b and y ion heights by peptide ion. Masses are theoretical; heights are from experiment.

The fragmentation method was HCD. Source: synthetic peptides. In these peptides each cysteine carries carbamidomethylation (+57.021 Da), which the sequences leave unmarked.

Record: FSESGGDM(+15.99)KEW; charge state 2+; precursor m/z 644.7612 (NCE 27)
BEGIN PEAKS
925.3720 100.0 <y8>
838.3400 65.0 <y7>
235.1077 64.0 <b2>
205.0972 55.0 <y1>
1054.4146 50.0 <y9>
1084.4252 44.0 <b10>
1141.4467 40.0 <y10>
781.3185 25.0 <y6>
609.2701 22.0 <y4>
462.2347 18.0 <y3>
364.1503 15.0 <b3>
451.1823 15.0 <b4>
542.7162 15.0 <b10++>
527.7109 10.0 <y9++>
571.2269 10.0 <y10++>
463.1896 9.0 <y8++>
724.2971 9.0 <y5>
955.3826 9.0 <b9>
680.2522 6.0 <b7>
334.1397 5.0 <y2>
391.1629 4.0 <y6++>
419.6736 4.0 <y7++>
478.1949 4.0 <b9++>
827.2876 4.0 <b8>
508.2038 3.0 <b5>
END PEAKS

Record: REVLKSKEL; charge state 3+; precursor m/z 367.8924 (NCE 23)
BEGIN PEAKS
498.3035 100.0 <b4>
385.2194 98.0 <b3>
485.7876 80.0 <b8++>
476.2715 69.0 <y4>
421.2664 59.0 <b7++>
604.3665 59.0 <y5>
132.1019 37.0 <y1>
286.1510 24.0 <b2>
357.2189 19.0 <b6++>
626.3984 18.0 <b5>
302.6869 17.0 <y5++>
408.7631 9.0 <y7++>
359.2289 7.0 <y6++>
713.4304 7.0 <b6>
717.4505 7.0 <y6>
261.1445 4.0 <y2>
389.2395 4.0 <y3>
313.7029 3.0 <b5++>
END PEAKS

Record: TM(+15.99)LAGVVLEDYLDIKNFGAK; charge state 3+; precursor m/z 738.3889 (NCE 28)
BEGIN PEAKS
983.0382 100.0 <y18++>
890.9776 77.0 <y16++>
926.4962 75.0 <y17++>
249.0903 74.0 <b2>
812.9327 42.0 <y14++>
362.1744 40.0 <b3>
763.3985 24.0 <y13++>
892.4887 19.0 <y8>
1005.5728 17.0 <y9>
433.2115 16.0 <b4>
1283.6631 14.0 <y11>
664.3777 13.0 <y6>
862.4669 13.0 <y15++>
777.4617 12.0 <y7>
536.2827 11.0 <y5>
706.8564 11.0 <y12++>
1168.6361 11.0 <y10>
1412.7056 10.0 <y12>
589.3014 8.0 <b6>
584.8217 7.0 <y10++>
1525.7897 7.0 <y13>
147.1128 6.0 <y1>
275.1714 6.0 <y3>
688.3698 6.0 <b7>
389.2345 5.0 <y7++>
422.2398 4.0 <y4>
1624.8582 4.0 <y14>
446.7480 2.0 <y8++>
490.2330 2.0 <b5>
503.2900 2.0 <y9++>
642.3351 2.0 <y11++>
END PEAKS

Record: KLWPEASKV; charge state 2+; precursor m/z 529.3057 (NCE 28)
BEGIN PEAKS
630.3457 100.0 <y6>
816.4250 82.8 <y7>
428.2656 54.0 <b3>
812.4301 36.8 <b7>
929.5091 31.0 <y8>
242.1863 17.2 <b2>
725.3981 14.9 <b6>
246.1812 11.5 <y2>
940.5251 10.3 <b8>
404.2504 9.2 <y4>
408.7162 8.0 <y7++>
654.3610 8.0 <b5>
333.2133 5.7 <y3>
118.0863 4.6 <y1>
470.7662 4.6 <b8++>
533.2930 4.6 <y5>
315.6765 1.1 <y6++>
END PEAKS

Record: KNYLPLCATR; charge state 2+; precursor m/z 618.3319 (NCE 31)
BEGIN PEAKS
717.3712 100.0 <y6>
1107.5615 32.0 <y9>
993.5186 31.0 <y8>
830.4553 24.0 <y7>
1061.5448 14.0 <b9>
519.2925 11.0 <b4>
175.1190 8.0 <y1>
243.1452 7.0 <b2>
276.1666 6.0 <y2>
406.2085 5.0 <b3>
359.1892 3.0 <y6++>
507.2344 3.0 <y4>
620.3185 2.0 <y5>
END PEAKS

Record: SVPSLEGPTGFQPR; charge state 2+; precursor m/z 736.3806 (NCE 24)
BEGIN PEAKS
643.3304 100.0 <y12++>
859.4421 10.0 <y8>
988.4847 7.0 <y9>
802.4206 5.0 <y7>
1285.6536 4.0 <y12>
187.1077 2.0 <b2>
272.1717 2.0 <y2>
1101.5687 2.0 <y10>
1188.6007 2.0 <y11>
551.2880 1.0 <y10++>
END PEAKS

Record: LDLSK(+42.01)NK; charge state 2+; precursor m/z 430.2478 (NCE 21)
BEGIN PEAKS
631.3774 100.0 <y5>
229.1183 61.0 <b2>
746.4043 58.0 <y6>
518.2933 56.0 <y4>
316.1923 20.0 <y5++>
431.2613 14.0 <y3>
342.2024 7.0 <b3>
261.1557 6.0 <y2>
147.1128 4.0 <y1>
429.2344 2.0 <b4>
599.3399 2.0 <b5>
373.7058 1.0 <y6++>
713.3828 1.0 <b6>
END PEAKS

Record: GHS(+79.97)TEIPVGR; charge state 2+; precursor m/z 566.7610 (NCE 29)
BEGIN PEAKS
195.0876 100.0 <b2>
428.2616 96.0 <y4>
771.4359 71.0 <y7>
938.4343 43.0 <y8>
541.3456 33.0 <y5>
705.2604 27.0 <b6>
592.1763 19.0 <b5>
538.2502 18.0 <y9++>
670.3882 15.0 <y6>
175.1190 12.0 <y1>
362.0860 10.0 <b3>
232.1404 8.0 <y2>
END PEAKS

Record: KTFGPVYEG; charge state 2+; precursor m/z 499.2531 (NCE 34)
BEGIN PEAKS
630.3610 100.0 <b6>
793.4243 46.0 <b7>
205.0819 17.1 <y2>
434.2398 17.1 <b4>
368.1452 15.8 <y3>
531.2925 7.9 <b5>
230.1499 6.6 <b2>
377.2183 6.6 <b3>
266.1499 3.9 <b5++>
315.6841 1.3 <b6++>
397.2158 1.3 <b7++>
922.4669 1.3 <b8>
END PEAKS

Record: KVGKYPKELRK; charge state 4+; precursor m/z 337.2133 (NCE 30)
BEGIN PEAKS
545.3406 100.0 <y4>
385.7478 98.2 <y6++>
673.4355 56.9 <y5>
770.4883 50.0 <y6>
559.8376 48.3 <y9++>
467.2794 39.6 <y7++>
416.2980 36.2 <y3>
337.2214 27.6 <y5++>
257.5009 22.4 <y6+++>
208.6526 19.0 <y3++>
285.1921 13.8 <b3>
933.5516 13.8 <y7>
373.5609 12.1 <y9+++>
406.5837 12.1 <y10+++>
413.2871 12.1 <b4>
303.2139 10.3 <y2>
147.1128 6.9 <y1>
531.3269 5.2 <y8++>
273.1739 3.4 <y4++>
576.3504 3.4 <b5>
END PEAKS